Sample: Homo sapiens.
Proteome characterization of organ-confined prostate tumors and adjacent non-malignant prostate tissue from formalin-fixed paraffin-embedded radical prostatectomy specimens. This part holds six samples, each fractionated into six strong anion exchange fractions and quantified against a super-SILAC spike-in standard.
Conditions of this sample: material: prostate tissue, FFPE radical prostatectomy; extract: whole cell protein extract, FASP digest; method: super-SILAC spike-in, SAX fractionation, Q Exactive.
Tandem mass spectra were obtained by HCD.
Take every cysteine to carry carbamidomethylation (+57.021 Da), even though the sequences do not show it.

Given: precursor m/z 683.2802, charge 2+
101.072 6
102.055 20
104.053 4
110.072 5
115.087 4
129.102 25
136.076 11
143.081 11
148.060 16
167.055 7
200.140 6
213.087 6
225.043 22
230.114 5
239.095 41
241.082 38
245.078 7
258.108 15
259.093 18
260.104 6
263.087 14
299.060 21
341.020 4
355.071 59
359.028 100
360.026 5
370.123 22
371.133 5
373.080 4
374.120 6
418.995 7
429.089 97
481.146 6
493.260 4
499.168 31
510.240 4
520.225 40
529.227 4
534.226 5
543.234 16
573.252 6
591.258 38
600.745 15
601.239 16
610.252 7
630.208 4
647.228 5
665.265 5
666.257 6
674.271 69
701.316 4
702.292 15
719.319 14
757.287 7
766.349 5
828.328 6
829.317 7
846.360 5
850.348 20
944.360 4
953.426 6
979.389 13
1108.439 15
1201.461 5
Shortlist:
* QEEEMQAKEDE [almost certain, 99%]
Modifications: none
Calculated monoisotopic mass: 1364.5402 Da
Organism: Homo sapiens
Neutral mass: 1364.546 Da
Order not shown by the fragments: Q1-E2, K8-E9
Annotated peaks:
a1 101.072
imm(E) 102.055
imm(M) 104.053
y1 148.060
int. AK 200.140
a2 230.114
b2-NH3 241.082
y2-H2O 245.078
b2 258.108
int. EE 259.093
int. MQ 260.104
y2 263.087
b3-NH3 370.123
y3-H2O 374.120
b4-NH3 499.168
y4 520.225
b9-H2O(2+) 543.234
y5-H2O 573.252
y5 591.258
b10-H2O(2+) 600.745
b10-NH3(2+) 601.239
y10-H2O(2+) 610.252
b5-NH3 630.208
b5 647.228
precursor-H2O(2+) 674.271
y6-H2O 701.316
y6-NH3 702.292
y6 719.319
b6-H2O 757.287
b7-H2O 828.328
b7-NH3 829.317
y7 850.348
y8 979.389
y9 1108.439
b10-NH3 1201.461